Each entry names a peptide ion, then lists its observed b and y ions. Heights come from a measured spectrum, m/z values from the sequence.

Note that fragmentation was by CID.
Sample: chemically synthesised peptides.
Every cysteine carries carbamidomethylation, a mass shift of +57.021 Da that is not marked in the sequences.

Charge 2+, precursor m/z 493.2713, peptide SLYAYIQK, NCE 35
201.123 [240] [b2]
275.171 [10] [y2]
364.187 [80] [b3]
388.255 [30] [y3]
393.213 [180] [y6^2]
435.224 [60] [b4]
449.755 [10] [y7^2]
551.319 [90] [y4]
598.287 [20] [b5]
622.356 [190] [y5]
711.371 [20] [b6]
785.419 [1000] [y6]
839.430 [50] [b7]

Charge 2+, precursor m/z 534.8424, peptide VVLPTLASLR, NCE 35
199.144 [240] [b2]
288.203 [20] [y2]
312.228 [230] [b3]
375.235 [40] [y3]
379.232 [250] [y7^2]
435.774 [810] [y8^2]
446.272 [70] [y4]
559.356 [20] [y5]
623.413 [50] [b6]
660.404 [20] [y6]
694.450 [30] [b7]
757.457 [1000] [y7]
781.482 [10] [b8]
870.541 [360] [y8]
894.566 [20] [b9]

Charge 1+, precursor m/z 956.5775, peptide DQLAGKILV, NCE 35
357.177 [80] [b3]
428.214 [100] [b4]
472.349 [20] [y4]
485.235 [90] [b5]
529.371 [50] [y5]
600.408 [40] [y6]
613.330 [170] [b6]
713.492 [40] [y7]
726.414 [1000] [b7]
839.499 [710] [b8]
841.551 [140] [y8]

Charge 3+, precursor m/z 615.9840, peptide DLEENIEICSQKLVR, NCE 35
229.118 [80] [b2]
358.161 [30] [b3]
365.732 [20] [y6^2]
445.747 [60] [y7^2]
487.203 [20] [b4]
502.289 [70] [y8^2]
566.811 [240] [y9^2]
601.246 [20] [b5]
623.353 [50] [y10^2]
680.374 [160] [y11^2]
714.330 [20] [b6]
744.896 [380] [y12^2]
809.417 [1000] [y13^2]

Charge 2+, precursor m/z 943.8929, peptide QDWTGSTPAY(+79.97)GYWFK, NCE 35
294.181 [10] [y2]
430.172 [50] [b3]
480.261 [70] [y3]
531.220 [60] [b4]
556.236 [20] [y8^2]
588.241 [40] [b5]
606.760 [10] [y9^2]
643.324 [30] [y4]
650.276 [20] [y10^2]
675.273 [40] [b6]
678.787 [20] [y11^2]
700.345 [100] [y5]
729.310 [110] [y12^2]
776.321 [90] [b7]
822.350 [110] [y13^2]
873.374 [130] [b8]
879.864 [290] [y14^2]
1014.412 [30] [y7]
1111.465 [1000] [y8]
1187.441 [20] [b10]
1212.513 [230] [y9]
1299.545 [90] [y10]
1356.566 [210] [y11]
1407.525 [30] [b12]
1457.614 [90] [y12]
1593.605 [40] [b13]
1643.693 [20] [y13]
1740.673 [10] [b14]

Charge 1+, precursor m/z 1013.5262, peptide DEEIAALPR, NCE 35
374.119 [20] [b3]
385.256 [20] [y3]
456.293 [20] [y4]
487.203 [20] [b4]
527.330 [30] [y5]
558.241 [30] [b5]
629.278 [90] [b6]
640.414 [270] [y6]
742.362 [30] [b7]
769.457 [330] [y7]
839.415 [20] [b8]
898.499 [1000] [y8]

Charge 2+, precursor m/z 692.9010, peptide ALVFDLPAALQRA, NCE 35
246.156 [50] [y2]
284.197 [60] [b3]
374.215 [80] [y3]
431.265 [10] [b4]
487.299 [130] [y4]
546.292 [110] [b5]
551.306 [70] [y10^2]
558.336 [80] [y5]
600.840 [200] [y11^2]
629.373 [340] [y6]
648.377 [330] [b12^2]
657.382 [280] [y12^2]
659.376 [610] [b6]
726.426 [1000] [y7]
756.429 [20] [b7]
827.466 [50] [b8]
839.510 [140] [y8]
898.503 [130] [b9]
954.537 [140] [y9]
1011.587 [70] [b10]
1101.605 [240] [y10]
1139.646 [80] [b11]
1200.674 [20] [y11]

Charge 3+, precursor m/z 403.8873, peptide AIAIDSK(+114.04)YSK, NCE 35
147.113 [20] [y1]
185.128 [100] [b2]
256.166 [10] [b3]
363.693 [30] [y5^2]
397.208 [40] [y3]
421.206 [20] [y6^2]
477.748 [50] [y7^2]
484.277 [10] [b5]
513.267 [1000] [y8^2]
569.809 [20] [y9^2]
841.405 [20] [y6]